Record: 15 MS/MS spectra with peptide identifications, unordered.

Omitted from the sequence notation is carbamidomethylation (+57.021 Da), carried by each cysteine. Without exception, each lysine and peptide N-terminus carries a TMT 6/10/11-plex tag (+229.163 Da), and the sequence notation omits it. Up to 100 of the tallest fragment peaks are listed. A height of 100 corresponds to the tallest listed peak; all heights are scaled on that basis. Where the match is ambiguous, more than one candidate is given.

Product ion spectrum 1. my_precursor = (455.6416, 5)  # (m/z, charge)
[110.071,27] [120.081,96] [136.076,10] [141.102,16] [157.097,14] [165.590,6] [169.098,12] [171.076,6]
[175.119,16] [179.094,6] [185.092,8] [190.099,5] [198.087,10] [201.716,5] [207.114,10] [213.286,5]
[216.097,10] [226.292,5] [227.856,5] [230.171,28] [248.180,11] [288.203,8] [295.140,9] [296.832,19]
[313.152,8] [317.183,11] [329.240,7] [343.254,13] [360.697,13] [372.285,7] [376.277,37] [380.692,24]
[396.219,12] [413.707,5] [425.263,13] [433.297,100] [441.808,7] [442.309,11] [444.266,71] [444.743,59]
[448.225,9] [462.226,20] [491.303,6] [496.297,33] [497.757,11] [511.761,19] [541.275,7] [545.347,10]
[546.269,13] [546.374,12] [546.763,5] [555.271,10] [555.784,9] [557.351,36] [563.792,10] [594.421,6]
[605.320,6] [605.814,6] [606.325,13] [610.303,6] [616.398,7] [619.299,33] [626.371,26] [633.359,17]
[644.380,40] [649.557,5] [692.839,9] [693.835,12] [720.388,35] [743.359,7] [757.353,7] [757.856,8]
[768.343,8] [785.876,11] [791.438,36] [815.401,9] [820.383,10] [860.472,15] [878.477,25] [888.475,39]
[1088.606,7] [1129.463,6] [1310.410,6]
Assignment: DSGRDYVSQFEGSALGK
Confidence: confident
Calculated monoisotopic mass: 2273.1694 Da
Fragment assignments: 120.081 -> immonium F | 136.076 -> immonium Y | 198.087 -> int. GSA-H2O | 216.097 -> int. GSA | 230.171 -> intact tag | 376.277 -> y1 | 380.692 -> b5(2+) | 433.297 -> y2 | 462.226 -> b6(2+) | 511.761 -> b7(2+) | 546.269 -> b8-H2O(2+) | 546.374 -> y3 | 546.763 -> b8-NH3(2+) | 555.271 -> b8(2+) | 610.303 -> b9-H2O(2+) | 619.299 -> b9(2+) | 692.839 -> b10(2+) | 743.359 -> b5-NH3 | 757.353 -> b11(2+) | 757.856 -> b11(2+) isotope | 785.876 -> b12(2+) | 820.383 -> b13-H2O(2+)

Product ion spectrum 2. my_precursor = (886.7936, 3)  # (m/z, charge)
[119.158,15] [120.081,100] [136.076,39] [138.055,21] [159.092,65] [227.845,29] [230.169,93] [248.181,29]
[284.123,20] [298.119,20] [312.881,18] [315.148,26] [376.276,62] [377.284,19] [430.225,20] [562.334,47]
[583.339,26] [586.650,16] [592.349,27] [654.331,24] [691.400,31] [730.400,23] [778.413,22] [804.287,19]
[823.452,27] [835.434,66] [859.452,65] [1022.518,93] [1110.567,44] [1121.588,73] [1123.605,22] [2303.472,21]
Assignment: GPAQFEYVWQLGFAGSEGEK
Confidence: confident
Calculated monoisotopic mass: 2657.3531 Da
Fragment assignments: 120.081 -> immonium F | 136.076 -> immonium Y | 159.092 -> immonium W | 230.169 -> intact tag | 315.148 -> int. WQ | 376.276 -> y1 | 562.334 -> y3 | 583.339 -> b4 | 730.400 -> b5 | 778.413 -> y5 | 835.434 -> y6 | 859.452 -> b6 | 1022.518 -> b7 | 1110.567 -> y9 | 1121.588 -> b8

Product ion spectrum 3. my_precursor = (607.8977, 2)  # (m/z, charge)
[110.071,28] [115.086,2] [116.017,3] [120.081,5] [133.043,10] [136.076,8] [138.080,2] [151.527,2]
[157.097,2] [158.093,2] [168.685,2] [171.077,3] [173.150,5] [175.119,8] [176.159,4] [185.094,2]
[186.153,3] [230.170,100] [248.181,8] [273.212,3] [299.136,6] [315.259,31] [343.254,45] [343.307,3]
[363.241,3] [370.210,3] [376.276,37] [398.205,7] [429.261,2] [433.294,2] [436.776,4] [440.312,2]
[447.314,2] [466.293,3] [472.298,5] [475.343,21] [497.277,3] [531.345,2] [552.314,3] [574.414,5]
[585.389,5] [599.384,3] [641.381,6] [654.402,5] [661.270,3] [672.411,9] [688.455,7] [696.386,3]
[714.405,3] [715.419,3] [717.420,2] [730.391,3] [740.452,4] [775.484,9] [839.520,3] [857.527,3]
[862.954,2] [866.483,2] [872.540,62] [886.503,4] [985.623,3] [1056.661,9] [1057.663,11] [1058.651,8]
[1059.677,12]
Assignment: LPSNVVK
Confidence: confident
Calculated monoisotopic mass: 1213.7800 Da
Fragment assignments: 157.097 -> int. PS-CO | 185.094 -> int. PS | 230.170 -> intact tag | 299.136 -> int. PSN | 315.259 -> a1 | 343.254 -> b1 | 376.276 -> y1 | 398.205 -> int. PSNV | 436.776 -> y6(2+) | 440.312 -> b2 | 475.343 -> y2 | 574.414 -> y3 | 599.384 -> precursor-NH3(2+) | 641.381 -> b4 | 688.455 -> y4 | 740.452 -> b5 | 775.484 -> y5 | 839.520 -> b6 | 872.540 -> y6

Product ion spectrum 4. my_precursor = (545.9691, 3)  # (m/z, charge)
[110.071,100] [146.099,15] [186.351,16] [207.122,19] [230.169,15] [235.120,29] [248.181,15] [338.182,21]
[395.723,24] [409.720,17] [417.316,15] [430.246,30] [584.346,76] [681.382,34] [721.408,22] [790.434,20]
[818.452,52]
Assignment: AEPPGHPHPLAQR
Confidence: fairly confident
Calculated monoisotopic mass: 1634.8844 Da
Fragment assignments: 110.071 -> immonium H | 207.122 -> int. HP-CO | 230.169 -> intact tag | 235.120 -> int. HP | 409.720 -> b6(2+) | 430.246 -> b2 | 584.346 -> y5 | 681.382 -> b5 | 721.408 -> y6 | 790.434 -> a6 | 818.452 -> b6

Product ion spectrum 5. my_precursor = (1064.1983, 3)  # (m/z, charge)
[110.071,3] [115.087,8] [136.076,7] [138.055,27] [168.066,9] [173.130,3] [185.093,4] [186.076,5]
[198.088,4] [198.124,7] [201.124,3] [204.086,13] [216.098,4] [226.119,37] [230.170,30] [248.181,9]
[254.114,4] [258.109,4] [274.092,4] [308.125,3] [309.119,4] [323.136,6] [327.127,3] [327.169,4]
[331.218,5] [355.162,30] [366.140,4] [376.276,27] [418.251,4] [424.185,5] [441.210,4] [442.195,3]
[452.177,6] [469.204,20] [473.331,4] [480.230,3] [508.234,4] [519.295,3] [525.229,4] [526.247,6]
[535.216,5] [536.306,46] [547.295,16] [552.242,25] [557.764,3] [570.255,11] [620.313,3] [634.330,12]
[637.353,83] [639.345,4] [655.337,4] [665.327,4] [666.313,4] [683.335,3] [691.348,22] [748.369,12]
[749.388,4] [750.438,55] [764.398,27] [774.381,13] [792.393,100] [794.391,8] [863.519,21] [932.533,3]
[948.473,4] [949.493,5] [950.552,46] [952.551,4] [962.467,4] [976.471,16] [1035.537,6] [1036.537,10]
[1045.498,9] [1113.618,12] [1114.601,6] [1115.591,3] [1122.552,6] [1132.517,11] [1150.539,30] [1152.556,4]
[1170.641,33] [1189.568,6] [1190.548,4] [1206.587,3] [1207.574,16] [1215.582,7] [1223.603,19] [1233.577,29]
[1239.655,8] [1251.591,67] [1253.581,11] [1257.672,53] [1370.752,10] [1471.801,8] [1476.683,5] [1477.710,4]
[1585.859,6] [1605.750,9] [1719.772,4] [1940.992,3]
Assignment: TSESGTPSSSTPQENTISGYSLLTCK
Confidence: confident
Calculated monoisotopic mass: 3189.5753 Da
Fragment assignments: 136.076 -> immonium Y | 173.130 -> int. IS-CO | 185.093 -> int. PS | 198.088 -> int. NT-H2O | 198.124 -> int. PQ-CO | 201.124 -> int. IS | 216.098 -> int. NT | 226.119 -> int. PQ | 230.170 -> intact tag | 258.109 -> int. QE | 308.125 -> int. SGY | 327.169 -> int. TPQ | 331.218 -> b1 | 355.162 -> int. PQE | 376.276 -> y1 | 418.251 -> b2 | 469.204 -> int. PQEN | 519.295 -> a3 | 536.306 -> y2 | 547.295 -> b3 | 570.255 -> int. PQENT | 634.330 -> b4 | 637.353 -> y3 | 683.335 -> int. PQENTI | 691.348 -> b5 | 750.438 -> y4 | 764.398 -> a6 | 774.381 -> b6-H2O | 792.393 -> b6 | 863.519 -> y5 | 932.533 -> y6-H2O | 950.552 -> y6 | 976.471 -> b8 | 1045.498 -> b9-H2O | 1113.618 -> y7 | 1122.552 -> a10 | 1150.539 -> b10 | 1170.641 -> y8 | 1223.603 -> a11 | 1233.577 -> b11-H2O | 1239.655 -> y9-H2O | 1251.591 -> b11 | 1257.672 -> y9 | 1370.752 -> y10 | 1471.801 -> y11 | 1476.683 -> b13 | 1585.859 -> y12 | 1605.750 -> b14 | 1719.772 -> b15

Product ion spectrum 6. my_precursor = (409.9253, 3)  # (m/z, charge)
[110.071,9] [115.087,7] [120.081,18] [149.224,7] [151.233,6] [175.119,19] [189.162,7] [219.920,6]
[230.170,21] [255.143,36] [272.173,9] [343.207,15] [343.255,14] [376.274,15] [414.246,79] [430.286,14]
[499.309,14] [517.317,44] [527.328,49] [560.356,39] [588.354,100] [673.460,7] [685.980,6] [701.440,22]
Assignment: LSSAIIAAPR
Confidence: confident
Calculated monoisotopic mass: 1226.7550 Da
Fragment assignments: 175.119 -> y1 | 230.170 -> intact tag | 255.143 -> y2-NH3 | 272.173 -> y2 | 343.207 -> y3 | 343.255 -> b1 | 414.246 -> y4 | 430.286 -> b2 | 499.309 -> b3-H2O | 517.317 -> b3 | 527.328 -> y5 | 560.356 -> a4 | 588.354 -> b4 | 701.440 -> b5

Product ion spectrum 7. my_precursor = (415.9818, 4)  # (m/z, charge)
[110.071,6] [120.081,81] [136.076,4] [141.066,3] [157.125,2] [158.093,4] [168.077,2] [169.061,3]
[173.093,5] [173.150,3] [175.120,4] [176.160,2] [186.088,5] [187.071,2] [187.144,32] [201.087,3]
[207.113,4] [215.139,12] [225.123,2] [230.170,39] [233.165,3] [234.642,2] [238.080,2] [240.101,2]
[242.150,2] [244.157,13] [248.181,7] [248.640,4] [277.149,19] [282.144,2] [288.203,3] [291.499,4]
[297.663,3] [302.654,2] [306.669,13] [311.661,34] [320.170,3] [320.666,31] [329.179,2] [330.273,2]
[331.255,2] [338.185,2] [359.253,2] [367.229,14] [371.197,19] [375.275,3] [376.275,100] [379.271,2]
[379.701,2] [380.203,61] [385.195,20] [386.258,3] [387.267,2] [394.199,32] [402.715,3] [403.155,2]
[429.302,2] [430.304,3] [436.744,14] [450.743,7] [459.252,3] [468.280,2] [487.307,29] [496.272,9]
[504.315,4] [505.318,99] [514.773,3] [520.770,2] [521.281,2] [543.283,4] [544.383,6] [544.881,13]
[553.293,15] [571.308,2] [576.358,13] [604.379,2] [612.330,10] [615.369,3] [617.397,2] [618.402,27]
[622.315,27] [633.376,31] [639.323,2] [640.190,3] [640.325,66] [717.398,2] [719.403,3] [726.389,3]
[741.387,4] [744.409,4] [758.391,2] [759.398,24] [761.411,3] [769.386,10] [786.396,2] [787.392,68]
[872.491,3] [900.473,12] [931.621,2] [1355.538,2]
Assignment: HEGSFIQGAEK
Confidence: confident
Calculated monoisotopic mass: 1659.8986 Da
Fragment assignments: 110.071 -> immonium H | 120.081 -> immonium F | 158.093 -> int. QG-CO | 169.061 -> int. EG-H2O | 173.093 -> int. AE-CO | 186.088 -> int. QG | 187.071 -> int. EG | 201.087 -> int. AE | 230.170 -> intact tag | 242.150 -> int. IQ | 244.157 -> y2-H2O(2+) | 248.640 -> b2(2+) | 277.149 -> b3(2+) | 311.661 -> b4-H2O(2+) | 320.666 -> b4(2+) | 359.253 -> y1-NH3 | 367.229 -> b1 | 376.275 -> y1 | 385.195 -> b5-H2O(2+) | 394.199 -> b5(2+) | 450.743 -> b6(2+) | 468.280 -> a2 | 487.307 -> y2-H2O | 496.272 -> b2 | 505.318 -> y2 | 514.773 -> b7(2+) | 543.283 -> b8(2+) | 553.293 -> b3 | 576.358 -> y3 | 612.330 -> a4 | 615.369 -> y4-H2O | 622.315 -> b4-H2O | 633.376 -> y4 | 640.325 -> b4 | 744.409 -> y5-NH3 | 759.398 -> a5 | 769.386 -> b5-H2O | 787.392 -> b5 | 900.473 -> b6

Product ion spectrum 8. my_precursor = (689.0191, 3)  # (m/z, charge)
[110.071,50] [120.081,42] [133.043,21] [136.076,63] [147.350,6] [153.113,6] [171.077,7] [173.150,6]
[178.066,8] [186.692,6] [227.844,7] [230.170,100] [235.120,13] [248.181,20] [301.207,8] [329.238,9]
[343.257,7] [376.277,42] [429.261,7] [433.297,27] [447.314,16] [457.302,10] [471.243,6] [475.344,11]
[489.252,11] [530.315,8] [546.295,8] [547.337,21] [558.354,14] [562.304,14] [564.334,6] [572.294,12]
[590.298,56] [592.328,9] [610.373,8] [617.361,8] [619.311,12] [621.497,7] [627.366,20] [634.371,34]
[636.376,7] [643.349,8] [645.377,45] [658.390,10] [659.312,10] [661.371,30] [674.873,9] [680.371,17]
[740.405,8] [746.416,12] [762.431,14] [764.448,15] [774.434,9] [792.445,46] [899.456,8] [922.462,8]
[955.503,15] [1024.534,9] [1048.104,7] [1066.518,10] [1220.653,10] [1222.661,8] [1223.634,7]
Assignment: VGATSFYSTCQSNGK
Confidence: confident
Calculated monoisotopic mass: 2064.0352 Da
Fragment assignments: 120.081 -> immonium F | 133.043 -> immonium C(cam) | 136.076 -> immonium Y | 230.170 -> intact tag | 329.238 -> b1 | 376.277 -> y1 | 433.297 -> y2 | 457.302 -> b3 | 530.315 -> y3-NH3 | 547.337 -> y3 | 627.366 -> b5-H2O | 634.371 -> y4 | 645.377 -> b5 | 762.431 -> y5 | 764.448 -> a6 | 774.434 -> b6-H2O | 792.445 -> b6 | 922.462 -> y6 | 955.503 -> b7 | 1024.534 -> b8-H2O

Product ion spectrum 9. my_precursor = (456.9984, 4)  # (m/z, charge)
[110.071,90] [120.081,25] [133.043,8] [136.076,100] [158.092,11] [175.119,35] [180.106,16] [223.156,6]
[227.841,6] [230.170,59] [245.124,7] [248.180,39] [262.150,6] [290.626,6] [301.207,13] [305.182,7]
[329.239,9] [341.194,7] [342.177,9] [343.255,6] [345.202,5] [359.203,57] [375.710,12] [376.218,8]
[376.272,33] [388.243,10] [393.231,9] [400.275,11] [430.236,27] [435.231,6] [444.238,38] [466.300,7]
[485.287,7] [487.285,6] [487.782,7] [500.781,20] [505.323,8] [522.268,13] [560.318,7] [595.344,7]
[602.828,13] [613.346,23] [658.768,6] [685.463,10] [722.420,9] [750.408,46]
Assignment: ASPQHHLFGVYPSR
Confidence: confident
Calculated monoisotopic mass: 1823.9634 Da
Fragment assignments: 110.071 -> immonium H | 120.081 -> immonium F | 136.076 -> immonium Y | 158.092 -> y1-NH3 | 175.119 -> y1 | 180.106 -> y3(2+) | 230.170 -> intact tag | 245.124 -> y2-NH3 | 262.150 -> y2 | 301.207 -> b1 | 341.194 -> y3-H2O | 342.177 -> y3-NH3 | 359.203 -> y3 | 375.710 -> b5(2+) | 388.243 -> b2 | 435.231 -> b6-H2O(2+) | 444.238 -> b6(2+) | 485.287 -> b3 | 500.781 -> b7(2+) | 522.268 -> y4 | 595.344 -> b4-H2O | 602.828 -> b9(2+) | 613.346 -> b4 | 722.420 -> a5 | 750.408 -> b5

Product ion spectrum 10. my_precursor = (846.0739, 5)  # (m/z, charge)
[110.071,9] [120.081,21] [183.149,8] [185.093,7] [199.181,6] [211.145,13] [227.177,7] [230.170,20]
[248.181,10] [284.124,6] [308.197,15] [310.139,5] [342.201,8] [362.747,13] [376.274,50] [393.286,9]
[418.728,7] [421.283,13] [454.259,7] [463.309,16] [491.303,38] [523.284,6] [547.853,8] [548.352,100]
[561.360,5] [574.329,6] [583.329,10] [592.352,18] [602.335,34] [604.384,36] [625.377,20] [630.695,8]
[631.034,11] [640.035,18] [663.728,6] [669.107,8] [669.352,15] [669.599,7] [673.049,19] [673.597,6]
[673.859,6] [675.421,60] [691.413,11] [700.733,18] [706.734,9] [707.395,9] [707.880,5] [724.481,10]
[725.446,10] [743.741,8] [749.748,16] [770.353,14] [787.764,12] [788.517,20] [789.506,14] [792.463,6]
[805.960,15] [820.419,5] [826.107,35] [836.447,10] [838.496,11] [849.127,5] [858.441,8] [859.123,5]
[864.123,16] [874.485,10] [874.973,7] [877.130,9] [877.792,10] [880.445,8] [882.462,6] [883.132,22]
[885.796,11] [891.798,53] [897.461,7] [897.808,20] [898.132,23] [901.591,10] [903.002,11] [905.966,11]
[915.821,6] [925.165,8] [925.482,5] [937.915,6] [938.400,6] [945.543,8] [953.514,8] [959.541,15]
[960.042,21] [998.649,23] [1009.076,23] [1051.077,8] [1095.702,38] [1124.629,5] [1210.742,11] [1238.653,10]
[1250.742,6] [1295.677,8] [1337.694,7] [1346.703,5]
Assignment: HKPWLEPTYHGIVTENDNTVLLDPPLIALDK
Confidence: confident
Calculated monoisotopic mass: 4225.3396 Da
Fragment assignments: 110.071 -> immonium H | 183.149 -> int. PL-CO | 199.181 -> int. LL-CO | 211.145 -> int. PL | 227.177 -> int. LL | 230.170 -> intact tag | 308.197 -> int. PPL | 310.139 -> int. DPP | 342.201 -> int. LLD | 362.747 -> b2(2+) | 376.274 -> y1 | 421.283 -> int. PPLI | 491.303 -> y2 | 548.352 -> y8(2+) | 583.329 -> b10(3+) | 602.335 -> b11(3+) | 604.384 -> y3 | 625.377 -> b6(2+) | 640.035 -> b12(3+) | 673.049 -> b13(3+) | 675.421 -> y4 | 706.734 -> b14(3+) | 724.481 -> b2 | 749.748 -> b15(3+) | 787.764 -> b16(3+) | 788.517 -> y5 | 805.960 -> b9(2+) | 826.107 -> b17(3+) | 864.123 -> b18(3+) | 874.485 -> b10(2+) | 897.808 -> b19(3+) | 901.591 -> y6 | 903.002 -> b11(2+) | 959.541 -> b12(2+) | 960.042 -> b12(2+) isotope | 998.649 -> y7 | 1009.076 -> b13(2+) | 1051.077 -> b14-NH3(2+) | 1095.702 -> y8 | 1238.653 -> b17(2+) | 1295.677 -> b18(2+) | 1337.694 -> b19-NH3(2+)

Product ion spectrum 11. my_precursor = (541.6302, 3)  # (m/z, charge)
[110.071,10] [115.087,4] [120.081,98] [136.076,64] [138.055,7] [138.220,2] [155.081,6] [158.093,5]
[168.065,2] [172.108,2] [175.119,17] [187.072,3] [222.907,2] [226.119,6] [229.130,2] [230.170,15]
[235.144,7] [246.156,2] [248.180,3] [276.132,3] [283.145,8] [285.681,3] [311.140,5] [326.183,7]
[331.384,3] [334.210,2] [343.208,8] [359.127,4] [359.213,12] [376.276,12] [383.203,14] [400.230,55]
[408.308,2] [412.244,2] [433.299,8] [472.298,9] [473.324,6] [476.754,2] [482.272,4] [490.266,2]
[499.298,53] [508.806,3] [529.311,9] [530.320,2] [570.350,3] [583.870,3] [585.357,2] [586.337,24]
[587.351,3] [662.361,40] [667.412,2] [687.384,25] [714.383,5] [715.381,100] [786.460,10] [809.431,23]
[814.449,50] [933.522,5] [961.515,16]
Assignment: ELGGEVFYVGPAR
Confidence: confident
Calculated monoisotopic mass: 1621.8667 Da
Fragment assignments: 120.081 -> immonium F | 136.076 -> immonium Y | 155.081 -> int. GP | 158.093 -> y1-NH3 | 172.108 -> y3(2+) | 175.119 -> y1 | 187.072 -> int. GE | 226.119 -> int. GPA | 229.130 -> y2-NH3 | 230.170 -> intact tag | 246.156 -> y2 | 283.145 -> int. FY-CO | 311.140 -> int. FY | 326.183 -> y3-NH3 | 343.208 -> y3 | 359.213 -> b1 | 383.203 -> y4-NH3 | 400.230 -> y4 | 472.298 -> b2 | 482.272 -> y5-NH3 | 499.298 -> y5 | 586.337 -> b4 | 662.361 -> y6 | 687.384 -> a5 | 715.381 -> b5 | 786.460 -> a6 | 809.431 -> y7 | 814.449 -> b6 | 933.522 -> a7 | 961.515 -> b7

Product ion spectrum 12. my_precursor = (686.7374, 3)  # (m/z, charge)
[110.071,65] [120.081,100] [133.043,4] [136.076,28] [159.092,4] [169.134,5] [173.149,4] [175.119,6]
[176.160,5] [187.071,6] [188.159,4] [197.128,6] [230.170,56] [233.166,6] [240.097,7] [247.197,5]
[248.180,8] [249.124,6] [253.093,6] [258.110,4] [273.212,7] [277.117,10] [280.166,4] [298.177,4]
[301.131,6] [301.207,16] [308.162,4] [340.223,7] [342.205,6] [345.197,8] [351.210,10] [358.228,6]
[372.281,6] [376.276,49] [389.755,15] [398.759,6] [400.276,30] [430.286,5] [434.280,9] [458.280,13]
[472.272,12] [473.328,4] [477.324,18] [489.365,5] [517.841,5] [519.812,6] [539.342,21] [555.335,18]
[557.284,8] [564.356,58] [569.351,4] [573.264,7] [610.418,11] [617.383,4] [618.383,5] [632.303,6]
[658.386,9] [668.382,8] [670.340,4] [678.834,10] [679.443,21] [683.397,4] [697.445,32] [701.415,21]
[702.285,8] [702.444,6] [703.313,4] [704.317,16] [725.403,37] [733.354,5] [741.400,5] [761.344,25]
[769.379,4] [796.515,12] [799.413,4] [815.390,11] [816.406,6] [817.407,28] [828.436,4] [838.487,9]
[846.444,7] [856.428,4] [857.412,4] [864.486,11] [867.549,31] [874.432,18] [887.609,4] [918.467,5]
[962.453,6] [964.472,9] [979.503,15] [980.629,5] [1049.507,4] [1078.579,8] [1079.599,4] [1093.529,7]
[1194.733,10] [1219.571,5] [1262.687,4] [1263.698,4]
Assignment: AVPLSVALVDYHSTK
Confidence: confident
Calculated monoisotopic mass: 2057.1927 Da
Fragment assignments: 110.071 -> immonium H | 136.076 -> immonium Y | 230.170 -> intact tag | 273.212 -> a1 | 280.166 -> int. PLS-H2O | 298.177 -> int. PLS | 301.207 -> b1 | 342.205 -> y4-H2O(2+) | 351.210 -> y4(2+) | 372.281 -> a2 | 376.276 -> y1 | 400.276 -> b2 | 477.324 -> y2 | 564.356 -> y3 | 610.418 -> b4 | 679.443 -> b5-H2O | 683.397 -> y4-H2O | 697.445 -> b5 | 701.415 -> y4 | 796.515 -> b6 | 864.486 -> y5 | 867.549 -> b7 | 979.503 -> y6 | 980.629 -> b8 | 1078.579 -> y7 | 1194.733 -> b10 | 1262.687 -> y9 | 1263.698 -> y9 isotope

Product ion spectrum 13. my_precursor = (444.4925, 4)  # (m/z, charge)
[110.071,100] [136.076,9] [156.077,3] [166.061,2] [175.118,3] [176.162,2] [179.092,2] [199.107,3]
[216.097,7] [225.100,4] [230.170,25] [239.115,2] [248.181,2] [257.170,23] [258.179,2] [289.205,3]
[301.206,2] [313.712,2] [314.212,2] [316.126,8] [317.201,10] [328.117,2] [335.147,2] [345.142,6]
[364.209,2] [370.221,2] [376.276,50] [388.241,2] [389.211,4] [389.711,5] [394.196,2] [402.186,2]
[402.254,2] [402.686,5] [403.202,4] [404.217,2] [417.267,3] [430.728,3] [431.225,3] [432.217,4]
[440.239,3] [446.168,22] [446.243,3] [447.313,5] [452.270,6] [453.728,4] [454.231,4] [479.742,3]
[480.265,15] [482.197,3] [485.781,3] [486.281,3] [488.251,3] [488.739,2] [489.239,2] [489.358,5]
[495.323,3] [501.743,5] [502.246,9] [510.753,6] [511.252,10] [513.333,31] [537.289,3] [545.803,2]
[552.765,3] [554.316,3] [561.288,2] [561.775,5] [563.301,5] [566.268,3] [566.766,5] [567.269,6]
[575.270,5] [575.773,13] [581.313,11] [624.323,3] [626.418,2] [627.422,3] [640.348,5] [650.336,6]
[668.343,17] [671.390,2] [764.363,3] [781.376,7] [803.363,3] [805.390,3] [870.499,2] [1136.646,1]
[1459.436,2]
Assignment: SYTSHTNEIHK
Confidence: confident
Calculated monoisotopic mass: 1773.9415 Da
Fragment assignments: 110.071 -> immonium H | 136.076 -> immonium Y | 216.097 -> int. TN | 225.100 -> int. SH | 230.170 -> intact tag | 239.115 -> int. HT | 257.170 -> y2(2+) | 289.205 -> a1 | 313.712 -> y3(2+) | 317.201 -> b1 | 345.142 -> int. TNE | 376.276 -> y1 | 394.196 -> b5-H2O(2+) | 403.202 -> b5(2+) | 440.239 -> precursor-NH3(4+) | 452.270 -> a2 | 453.728 -> b6(2+) | 454.231 -> b6(2+) isotope | 480.265 -> b2 | 482.197 -> int. HTNE | 485.781 -> y6(2+) | 486.281 -> y6(2+) isotope | 495.323 -> y2-H2O | 501.743 -> b7-H2O(2+) | 510.753 -> b7(2+) | 513.333 -> y2 | 563.301 -> b3-H2O | 566.268 -> b8-H2O(2+) | 566.766 -> b8-NH3(2+) | 567.269 -> b8-NH3(2+) isotope | 575.270 -> b8(2+) | 581.313 -> b3 | 626.418 -> y3 | 640.348 -> a4 | 650.336 -> b4-H2O | 668.343 -> b4

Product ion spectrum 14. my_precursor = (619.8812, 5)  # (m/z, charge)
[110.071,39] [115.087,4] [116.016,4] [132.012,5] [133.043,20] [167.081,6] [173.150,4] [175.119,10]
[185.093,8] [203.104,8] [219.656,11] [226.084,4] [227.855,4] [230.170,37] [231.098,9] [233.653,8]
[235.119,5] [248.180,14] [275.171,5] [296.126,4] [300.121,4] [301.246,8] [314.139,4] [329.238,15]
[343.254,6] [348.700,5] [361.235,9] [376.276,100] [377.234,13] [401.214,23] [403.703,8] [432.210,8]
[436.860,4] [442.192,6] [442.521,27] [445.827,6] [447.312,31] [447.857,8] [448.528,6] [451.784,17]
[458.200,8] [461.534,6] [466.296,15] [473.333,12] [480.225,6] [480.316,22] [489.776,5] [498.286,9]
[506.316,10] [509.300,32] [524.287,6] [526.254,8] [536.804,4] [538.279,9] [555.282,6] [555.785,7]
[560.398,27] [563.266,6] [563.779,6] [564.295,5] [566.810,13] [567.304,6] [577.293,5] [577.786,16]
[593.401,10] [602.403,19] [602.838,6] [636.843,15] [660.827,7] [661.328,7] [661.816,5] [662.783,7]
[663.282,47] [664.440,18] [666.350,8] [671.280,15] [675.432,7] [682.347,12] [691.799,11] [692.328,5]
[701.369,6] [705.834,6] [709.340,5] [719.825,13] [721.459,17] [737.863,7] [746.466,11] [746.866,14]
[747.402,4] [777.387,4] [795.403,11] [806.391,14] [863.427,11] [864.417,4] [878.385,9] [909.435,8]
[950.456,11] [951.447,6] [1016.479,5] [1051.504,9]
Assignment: LHLAGPCCPSEM(+15.99)DTTETSGPGNHPER
Confidence: confident
Calculated monoisotopic mass: 3094.3746 Da
Fragment assignments: 110.071 -> immonium H | 133.043 -> immonium C(cam) | 175.119 -> y1 | 230.170 -> intact tag | 296.126 -> int. PSE-H2O | 314.139 -> int. PSE | 343.254 -> b1 | 361.235 -> b5(2+) | 401.214 -> y3 | 403.703 -> y7(2+) | 432.210 -> y8(2+) | 480.316 -> b2 | 489.776 -> b7(2+) | 526.254 -> y10(2+) | 538.279 -> y4 | 593.401 -> b3 | 664.440 -> b4 | 692.328 -> y6-NH3 | 709.340 -> y6 | 721.459 -> b5 | 806.391 -> y7 | 863.427 -> y8 | 878.385 -> y16-H2O(2+) | 950.456 -> y9 | 1051.504 -> y10

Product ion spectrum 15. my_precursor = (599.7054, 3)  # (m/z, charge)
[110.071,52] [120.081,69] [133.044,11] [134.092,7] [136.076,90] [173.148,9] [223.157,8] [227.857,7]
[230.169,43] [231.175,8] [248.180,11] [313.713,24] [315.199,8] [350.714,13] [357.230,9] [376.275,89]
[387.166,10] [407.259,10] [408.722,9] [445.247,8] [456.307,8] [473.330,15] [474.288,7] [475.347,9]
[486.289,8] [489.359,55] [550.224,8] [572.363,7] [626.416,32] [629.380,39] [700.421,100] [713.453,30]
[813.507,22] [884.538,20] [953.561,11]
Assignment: TVAAGALASLSHLK
Confidence: confident
Calculated monoisotopic mass: 1796.0926 Da
Fragment assignments: 110.071 -> immonium H | 230.169 -> intact tag | 231.175 -> intact tag isotope | 313.713 -> y3(2+) | 357.230 -> y4(2+) | 376.275 -> y1 | 473.330 -> a3 | 489.359 -> y2 | 572.363 -> b4 | 626.416 -> y3 | 629.380 -> b5 | 700.421 -> b6 | 713.453 -> y4 | 813.507 -> b7 | 884.538 -> b8 | 953.561 -> b9-H2O

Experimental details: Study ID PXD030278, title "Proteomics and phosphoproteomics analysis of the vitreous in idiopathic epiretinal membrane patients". The biological material was derived from Homo sapiens. Conditions of this sample: material: vitreous humor. Protease used: trypsin. Mass spectrometer: Orbitrap Exploris 480. Fragmentation method: HCD.